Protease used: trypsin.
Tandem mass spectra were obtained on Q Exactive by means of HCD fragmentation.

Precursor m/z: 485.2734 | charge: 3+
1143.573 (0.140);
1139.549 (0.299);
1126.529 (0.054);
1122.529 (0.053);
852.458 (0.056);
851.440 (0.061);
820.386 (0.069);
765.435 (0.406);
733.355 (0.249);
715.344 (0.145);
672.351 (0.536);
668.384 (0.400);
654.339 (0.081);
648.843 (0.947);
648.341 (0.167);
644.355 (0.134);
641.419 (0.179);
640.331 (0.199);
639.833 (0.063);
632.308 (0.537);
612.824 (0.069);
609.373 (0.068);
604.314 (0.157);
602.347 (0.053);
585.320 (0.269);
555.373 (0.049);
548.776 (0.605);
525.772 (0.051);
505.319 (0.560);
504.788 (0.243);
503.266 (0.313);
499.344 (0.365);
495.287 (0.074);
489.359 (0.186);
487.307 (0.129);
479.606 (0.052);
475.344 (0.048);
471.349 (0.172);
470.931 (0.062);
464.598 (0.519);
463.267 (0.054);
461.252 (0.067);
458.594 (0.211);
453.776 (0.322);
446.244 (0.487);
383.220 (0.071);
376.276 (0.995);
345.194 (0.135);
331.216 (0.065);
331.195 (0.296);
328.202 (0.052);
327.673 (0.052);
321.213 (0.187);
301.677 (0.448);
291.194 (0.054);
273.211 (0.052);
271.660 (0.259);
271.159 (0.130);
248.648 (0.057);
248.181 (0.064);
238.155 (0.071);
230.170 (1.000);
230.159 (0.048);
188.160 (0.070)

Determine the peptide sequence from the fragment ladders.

The neutral mass calculated from the precursor m/z 485.2734 and charge 3+ is 1452.798 Da.

In the y series, reading runs from the C-terminus and begins at water plus a proton (19.018):
y1 376.276: +357.258 = K(+229.16)
y2 505.319: +129.043 = E
y3 668.384: +163.065 = Y
y4 765.435: +97.051 = P
y5 852.458: +87.023 = S
Whole peptide (MH+) minus the last y ion: 601.35 = an unread stretch

We read the b series from the N-terminus, starting from a proton (1.007):
b1 331.216: +330.209 = T with the terminal +229.16
b2 446.244: +115.028 = D
b3 602.347: +156.103 = R

Peptide matched to the spectrum: [TMT6plex]-TDRSPYEK[TMT6plex], computed mass 1452.798 Da.

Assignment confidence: 99%
Peak identities: 230.170: intact tag; 301.677: b3(2+); 331.216: b1; 345.194: b4(2+); 376.276: y1; 383.220: y4(2+); 446.244: b2; 487.307: y2-18; 504.788: y6(2+); 505.319: y2; 585.320: b3-17; 602.347: b3; 668.384: y3; 672.351: b4-17; 765.435: y4; 852.458: y5